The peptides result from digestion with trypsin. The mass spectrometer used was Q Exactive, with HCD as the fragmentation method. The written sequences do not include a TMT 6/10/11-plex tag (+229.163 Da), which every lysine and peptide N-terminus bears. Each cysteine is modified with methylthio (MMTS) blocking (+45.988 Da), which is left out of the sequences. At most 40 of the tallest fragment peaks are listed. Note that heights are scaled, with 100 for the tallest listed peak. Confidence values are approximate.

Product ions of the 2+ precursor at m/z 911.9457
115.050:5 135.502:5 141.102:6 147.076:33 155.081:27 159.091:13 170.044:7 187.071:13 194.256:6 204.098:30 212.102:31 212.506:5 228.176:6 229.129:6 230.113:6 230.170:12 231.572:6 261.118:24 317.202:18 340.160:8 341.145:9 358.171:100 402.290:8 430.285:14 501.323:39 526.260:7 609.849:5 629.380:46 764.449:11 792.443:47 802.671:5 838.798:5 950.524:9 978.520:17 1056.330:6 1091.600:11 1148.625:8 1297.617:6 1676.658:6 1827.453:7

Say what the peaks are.
y1 = 147.076, y2 = 204.098, y3 = 261.118, y4 = 358.171, y6 = 526.260, b1 = 317.202, b2 = 430.285, b3 = 501.323, b4 = 629.380, b5 = 792.443, b6 = 978.520, b7 = 1091.600, b8 = 1148.625, b9 = 1297.617, y2-NH3 = 187.071, y4-H2O = 340.160, y4-NH3 = 341.145, a2 = 402.290, a5 = 764.449, a6 = 950.524, internal-GG = 115.050, internal-PG = 155.081, internal-PGG = 212.102, imm(W) = 159.091, whole tag = 230.170

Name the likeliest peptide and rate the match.
* SIAQYWLGCPAPGGQ, confident

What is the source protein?
Vitronectin (VTN, P22458), residues 461 to 475.

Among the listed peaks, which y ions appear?
y1, y2, y3, y4 and y6.

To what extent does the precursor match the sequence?
Error in ppm: +1.3 (calculated m/z 911.9445).

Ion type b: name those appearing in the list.
b1, b2, b3, b4, b5, b6, b7, b8 and b9.